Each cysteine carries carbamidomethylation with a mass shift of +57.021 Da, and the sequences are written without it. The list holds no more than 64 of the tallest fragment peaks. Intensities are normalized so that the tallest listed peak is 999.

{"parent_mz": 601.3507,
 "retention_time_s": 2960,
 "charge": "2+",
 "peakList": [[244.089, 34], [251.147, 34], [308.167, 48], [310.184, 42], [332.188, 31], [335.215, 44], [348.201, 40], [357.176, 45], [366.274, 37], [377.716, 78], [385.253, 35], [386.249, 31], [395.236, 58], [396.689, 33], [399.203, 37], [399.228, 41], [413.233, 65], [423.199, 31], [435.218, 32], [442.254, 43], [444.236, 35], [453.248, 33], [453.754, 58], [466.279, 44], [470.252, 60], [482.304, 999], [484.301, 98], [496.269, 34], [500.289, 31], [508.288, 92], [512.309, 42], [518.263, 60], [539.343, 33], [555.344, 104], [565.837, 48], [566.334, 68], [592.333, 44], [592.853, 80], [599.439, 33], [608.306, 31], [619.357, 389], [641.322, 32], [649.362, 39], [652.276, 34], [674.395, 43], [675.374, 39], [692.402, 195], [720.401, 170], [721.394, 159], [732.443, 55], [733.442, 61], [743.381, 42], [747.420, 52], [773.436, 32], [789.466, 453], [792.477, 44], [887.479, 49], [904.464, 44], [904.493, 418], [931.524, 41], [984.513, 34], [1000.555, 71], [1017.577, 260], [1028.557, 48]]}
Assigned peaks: 310.184 is y6-NH3++, 385.253 is y3+, 453.248 is internal LPQN, 482.304 is y4+, 566.334 is b5+, 592.853 is prec-NH3++, 619.357 is y6-NH3+, 720.401 is b7+
Possible peptides:
  LLPQNPGPLPR | 0.75
Observed mass: 1200.687 Da

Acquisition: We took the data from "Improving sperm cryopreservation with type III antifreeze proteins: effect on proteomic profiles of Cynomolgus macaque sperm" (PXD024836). Experimental condition: organism: Macaca fascicularis; material: sperm. Digestion of the proteins employed trypsin. The instrument was timsTOF Pro.